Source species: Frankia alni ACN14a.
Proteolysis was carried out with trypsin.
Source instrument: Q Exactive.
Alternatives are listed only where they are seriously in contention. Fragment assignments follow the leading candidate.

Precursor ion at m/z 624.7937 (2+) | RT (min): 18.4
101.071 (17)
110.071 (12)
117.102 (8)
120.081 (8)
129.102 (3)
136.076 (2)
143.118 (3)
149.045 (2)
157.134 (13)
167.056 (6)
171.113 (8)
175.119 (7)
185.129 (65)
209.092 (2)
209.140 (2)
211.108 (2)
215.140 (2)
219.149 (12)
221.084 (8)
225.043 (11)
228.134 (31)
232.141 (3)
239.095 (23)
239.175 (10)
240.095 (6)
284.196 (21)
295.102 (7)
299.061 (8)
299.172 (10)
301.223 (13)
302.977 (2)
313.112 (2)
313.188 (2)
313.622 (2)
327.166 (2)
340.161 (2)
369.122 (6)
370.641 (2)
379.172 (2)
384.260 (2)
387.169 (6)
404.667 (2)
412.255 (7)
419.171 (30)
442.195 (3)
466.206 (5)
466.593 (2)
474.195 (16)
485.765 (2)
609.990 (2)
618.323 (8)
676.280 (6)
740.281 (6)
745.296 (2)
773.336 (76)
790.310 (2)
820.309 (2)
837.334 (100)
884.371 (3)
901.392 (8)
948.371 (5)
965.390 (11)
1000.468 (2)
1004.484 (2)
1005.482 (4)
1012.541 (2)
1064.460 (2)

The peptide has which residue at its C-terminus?
Arginine (R)

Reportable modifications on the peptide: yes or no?
Yes. The peptide carries the following: carbamidomethylation on C8 and oxidation on M11.

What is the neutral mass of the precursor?
1247.573 Da = 2 × (m/z − 1.00728).

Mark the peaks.
175.119 is y1 +R | 379.172 is y3 +GM[+15.9949] | 466.206 is y4 +S | 740.281 is y7 +GGC[+57.0215] | 370.641 is y7++ | 837.334 is y8 +P | 419.171 is y8++ | 965.390 is y9 +Q | 1064.460 is y10 +V | 185.129 is b2 +IA | 284.196 is b3 +V | 412.255 is b4 +Q | 676.280 is y7-CH4SO | 773.336 is y8-CH4SO | 820.309 is y8-NH3 | 387.169 is y8-CH4SO++ | 901.392 is y9-CH4SO | 948.371 is y9-NH3 | 474.195 is y9-H2O++ | 1000.468 is y10-CH4SO | 157.134 is a2 | 384.260 is a4 | 143.118 is internal-AV-CO | 171.113 is internal-AV | 228.134 is internal-VQ | 299.172 is internal-AVQ | 340.161 is internal-QPGG | 101.071 is imm(Q)

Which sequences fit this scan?
- IAVQPGGC[+57.0215]SGM[+15.9949]R - 0.99

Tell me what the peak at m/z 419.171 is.
m/z 419.171 is y8++: the last 8 residues (PGGCSGMR), charge 2+.

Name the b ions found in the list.
b2, b3 and b4.

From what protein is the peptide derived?
Core domain-containing protein (FRAAL5127, Q0RFH6), residues 42 to 53.

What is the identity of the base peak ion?
For m/z 837.334, the assignment is y8: the last 8 residues (PGGCSGMR), charge 1+.